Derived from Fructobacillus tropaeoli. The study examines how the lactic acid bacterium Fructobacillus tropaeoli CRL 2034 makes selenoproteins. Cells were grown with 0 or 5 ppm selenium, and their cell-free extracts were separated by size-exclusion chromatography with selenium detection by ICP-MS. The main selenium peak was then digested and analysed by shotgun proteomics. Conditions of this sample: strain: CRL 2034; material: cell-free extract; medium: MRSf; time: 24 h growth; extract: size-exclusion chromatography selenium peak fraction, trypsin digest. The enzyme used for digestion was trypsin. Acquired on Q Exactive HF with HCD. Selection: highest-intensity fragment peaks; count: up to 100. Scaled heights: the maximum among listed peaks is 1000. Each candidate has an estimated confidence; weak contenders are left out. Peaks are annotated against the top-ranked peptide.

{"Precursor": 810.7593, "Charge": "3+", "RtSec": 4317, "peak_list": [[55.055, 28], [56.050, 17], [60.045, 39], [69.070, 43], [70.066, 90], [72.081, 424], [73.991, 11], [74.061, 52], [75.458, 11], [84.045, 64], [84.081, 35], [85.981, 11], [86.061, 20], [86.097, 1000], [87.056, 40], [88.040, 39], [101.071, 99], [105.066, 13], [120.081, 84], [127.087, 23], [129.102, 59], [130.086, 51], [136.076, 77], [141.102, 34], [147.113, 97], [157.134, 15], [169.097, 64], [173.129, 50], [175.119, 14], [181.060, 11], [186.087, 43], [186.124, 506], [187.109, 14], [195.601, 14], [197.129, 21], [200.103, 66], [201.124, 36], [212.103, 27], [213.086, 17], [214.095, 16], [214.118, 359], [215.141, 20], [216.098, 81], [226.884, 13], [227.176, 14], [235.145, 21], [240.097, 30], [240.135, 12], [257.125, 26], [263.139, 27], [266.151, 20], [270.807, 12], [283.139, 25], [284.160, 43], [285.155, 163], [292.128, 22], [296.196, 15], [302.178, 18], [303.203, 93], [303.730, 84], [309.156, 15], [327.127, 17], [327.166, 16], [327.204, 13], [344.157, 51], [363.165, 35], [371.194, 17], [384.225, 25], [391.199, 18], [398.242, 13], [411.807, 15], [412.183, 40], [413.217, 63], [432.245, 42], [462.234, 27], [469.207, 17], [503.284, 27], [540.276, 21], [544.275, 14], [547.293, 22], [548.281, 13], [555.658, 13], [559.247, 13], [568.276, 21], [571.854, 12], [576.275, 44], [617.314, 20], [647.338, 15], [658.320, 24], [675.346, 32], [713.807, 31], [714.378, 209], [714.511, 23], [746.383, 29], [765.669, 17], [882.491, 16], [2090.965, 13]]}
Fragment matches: y1 at 147.113; y1^2 at 74.061; y3 at 303.203; y4 at 432.245; y5 at 503.284; y7 at 714.378; b2 at 214.118; b3 at 285.155; b4 at 413.217; b5 at 576.275; b6 at 675.346; b7 at 746.383; y1-18 at 129.102; y1-17 at 130.086; b5-17 at 559.247; b6-17 at 658.320; a1 at 87.056; a2 at 186.124; a5 at 548.281; int SI-28 at 173.129; int AN at 186.087; int IT-18 at 197.129; int AQ at 200.103; int SI at 201.124; int PN at 212.103; int IT at 215.141; int SQ at 216.098; int YV-28 at 235.145; int QQ at 257.125; int YV at 263.139; int PNA at 283.139; int QY at 292.128; int NVI at 327.204; int SQQ at 344.157; int AQY at 363.165; int VANV at 384.225; int QYV at 391.199; int ANVI at 398.242; int PNAE at 412.183; int VAQY at 462.234; int PNAEG at 469.207; int PNAEGV at 568.276; immonium S at 60.045; immonium P at 70.066; immonium V at 72.081; immonium E-18 at 84.045; immonium K-17 at 84.081; immonium L/I at 86.097; immonium Q at 101.071; immonium Y at 136.076
Call: NVAQYVANVITSISQQPNAEGVK, probability 0.99
Elemental formula: C105H172N30O36 | Calculated mass: 2429.2551 Da | Matched intensity: 81% | Backbone bonds with an ion: 11 of 22 | Taxon: Fructobacillus tropaeoli | Neutral mass: 2429.256 Da | Order taken from the database: N1-V2, N8-Q16, P17-N18, G21-V22